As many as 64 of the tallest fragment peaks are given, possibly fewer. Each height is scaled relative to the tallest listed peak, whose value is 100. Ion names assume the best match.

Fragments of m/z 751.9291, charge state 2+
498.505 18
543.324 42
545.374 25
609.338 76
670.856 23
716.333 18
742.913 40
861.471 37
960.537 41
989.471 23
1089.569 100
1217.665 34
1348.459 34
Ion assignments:
  1089.569 y10
  609.338 y11++
  543.324 b5
  960.537 y9
  742.913 precursor-H2O++
  861.471 y8
  1217.665 y11
  545.374 y5
Rank 1: ATIKEVNSDSLVVK 0.90
Mods: none
Molecular formula: C65H115N17O23
Monoisotopic mass: 1501.8352 Da
Bond coverage: 5 of 13
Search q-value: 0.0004

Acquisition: The sample was taken from Arabidopsis thaliana. Experimental condition: strain: Col-0; time: 2.5 weeks growth; medium: soil, 16 hour photoperiod. The proteins had been digested by trypsin. These spectra were measured on Q Exactive.